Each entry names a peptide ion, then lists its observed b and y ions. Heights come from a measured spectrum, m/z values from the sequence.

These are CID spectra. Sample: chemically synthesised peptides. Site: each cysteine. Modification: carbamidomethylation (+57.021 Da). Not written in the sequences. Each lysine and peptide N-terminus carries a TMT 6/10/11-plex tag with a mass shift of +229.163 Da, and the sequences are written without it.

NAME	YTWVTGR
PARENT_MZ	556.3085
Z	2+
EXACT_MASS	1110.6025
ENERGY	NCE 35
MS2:
175.119, 14 "y1" | 232.140, 6 "y2"
333.188, 12 "y3" | 393.234, 36 "b1"
432.257, 16 "y4" | 494.281, 29 "b2"
618.336, 32 "y5" | 680.361, 60 "b3"
719.383, 80 "y6" | 779.429, 100 "b4"
880.477, 49 "b5" | 937.498, 36 "b6"
END

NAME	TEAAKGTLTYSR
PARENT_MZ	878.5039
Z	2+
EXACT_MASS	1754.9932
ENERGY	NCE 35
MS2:
262.151, 2 "y2" | 331.218, 15 "b1"
425.214, 11 "y3" | 460.260, 48 "b2"
508.811, 5 "b6²⁺" | 526.262, 21 "y4"
531.298, 29 "b3" | 559.335, 23 "b7²⁺"
577.840, 6 "y8²⁺" | 602.335, 24 "b4"
613.359, 14 "y9²⁺" | 615.877, 24 "b8²⁺"
639.346, 21 "y5" | 648.877, 98 "y10²⁺"
666.400, 35 "b9²⁺" | 713.399, 29 "y11²⁺"
740.394, 11 "y6" | 747.932, 35 "b10²⁺"
791.448, 100 "b11²⁺" | 797.415, 56 "y7"
959.593, 41 "b5" | 1016.614, 11 "b6"
1117.662, 18 "b7" | 1154.673, 30 "y8"
1225.710, 33 "y9" | 1230.746, 15 "b8"
1296.747, 64 "y10" | 1331.793, 9 "b9"
1425.790, 27 "y11" | 1494.857, 8 "b10"
1581.889, 56 "b11"
END

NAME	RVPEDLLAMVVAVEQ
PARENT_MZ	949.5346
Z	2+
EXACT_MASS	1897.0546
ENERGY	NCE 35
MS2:
386.271, 2 "b1" | 446.225, 2 "y4"
485.340, 2 "b2" | 526.819, 2 "b7²⁺"
545.293, 2 "y5" | 562.337, 10 "b8²⁺"
627.858, 25 "b9²⁺" | 644.361, 1 "y6"
677.392, 41 "b10²⁺" | 711.435, 3 "b4"
726.926, 46 "b11²⁺" | 762.445, 82 "b12²⁺"
775.402, 1 "y7" | 811.979, 22 "b13²⁺"
826.462, 29 "b5" | 846.439, 2 "y8"
876.500, 100 "b14²⁺" | 1052.630, 5 "b7"
1072.607, 3 "y10" | 1123.667, 8 "b8"
1254.708, 9 "b9" | 1353.776, 9 "b10"
1452.845, 7 "b11" | 1523.882, 5 "b12"
1622.950, 4 "b13" | 1751.993, 2 "b14"
END

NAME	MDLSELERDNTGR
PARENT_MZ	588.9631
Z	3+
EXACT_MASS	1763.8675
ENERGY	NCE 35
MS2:
175.119, 6 "y1" | 359.683, 21 "y6²⁺"
361.211, 6 "b1" | 447.231, 27 "y4"
476.238, 48 "b2" | 480.746, 52 "y8²⁺"
545.268, 6 "y9²⁺" | 562.258, 18 "y5"
602.316, 6 "b8²⁺" | 645.326, 58 "y11²⁺"
659.829, 45 "b9²⁺" | 676.354, 9 "b4"
702.839, 15 "y12²⁺" | 716.851, 12 "b10²⁺"
718.359, 3 "y6" | 767.374, 15 "b11²⁺"
795.885, 36 "b12²⁺" | 805.396, 100 "b5"
918.480, 9 "b6" | 1047.523, 9 "b7"
END